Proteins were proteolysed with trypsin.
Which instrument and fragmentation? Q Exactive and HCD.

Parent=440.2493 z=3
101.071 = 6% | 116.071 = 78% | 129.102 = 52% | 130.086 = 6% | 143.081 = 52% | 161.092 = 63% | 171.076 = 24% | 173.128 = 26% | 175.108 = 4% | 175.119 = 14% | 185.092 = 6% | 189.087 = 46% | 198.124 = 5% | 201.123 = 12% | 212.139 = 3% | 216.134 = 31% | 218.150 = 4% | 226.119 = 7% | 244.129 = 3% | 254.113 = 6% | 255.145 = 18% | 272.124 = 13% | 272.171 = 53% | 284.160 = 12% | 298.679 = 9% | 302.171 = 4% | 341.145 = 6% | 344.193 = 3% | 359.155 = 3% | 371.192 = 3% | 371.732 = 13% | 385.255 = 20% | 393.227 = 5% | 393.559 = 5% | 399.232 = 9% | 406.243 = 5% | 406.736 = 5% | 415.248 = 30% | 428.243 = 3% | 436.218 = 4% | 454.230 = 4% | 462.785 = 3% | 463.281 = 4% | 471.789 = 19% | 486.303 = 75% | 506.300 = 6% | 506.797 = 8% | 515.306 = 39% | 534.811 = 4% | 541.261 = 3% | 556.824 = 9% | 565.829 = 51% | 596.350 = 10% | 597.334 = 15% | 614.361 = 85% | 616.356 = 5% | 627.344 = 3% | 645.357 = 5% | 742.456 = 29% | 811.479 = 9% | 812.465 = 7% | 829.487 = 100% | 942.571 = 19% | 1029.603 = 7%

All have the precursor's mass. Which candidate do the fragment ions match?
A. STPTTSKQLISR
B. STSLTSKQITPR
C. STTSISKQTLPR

Final answer: C, STTSISKQTLPR. Series b and y, matched ions: 4 for A, 11 for B and 16 for C.

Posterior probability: 0.99
What each peak is:
829.487: y7
614.361: y5
486.303: y4
161.092: a2
272.171: y2
565.829: y10^2+
189.087: b2
515.306: y9^2+
216.134: int. SK
415.248: y7^2+
742.456: y6
173.128: int. SI-28
171.076: b2-18
385.255: y3
471.789: y8^2+
942.571: y8
255.145: y2-17
597.334: y5-17
175.119: y1
371.732: y6^2+
272.124: b3-18
201.123: int. SI
284.160: int. TSI-18
596.350: y5-18
298.679: y5-18^2+
556.824: y10-18^2+
811.479: y7-18
506.797: y9-17^2+
1029.603: y9
812.465: y7-17
506.300: y9-18^2+
101.071: imm Q
616.356: y11^2+
198.124: int. SK-18
406.736: y7-17^2+
406.243: y7-18^2+
463.281: y8-17^2+
302.171: int. TSI
359.155: b4-18
344.193: int. SKQ
462.785: y8-18^2+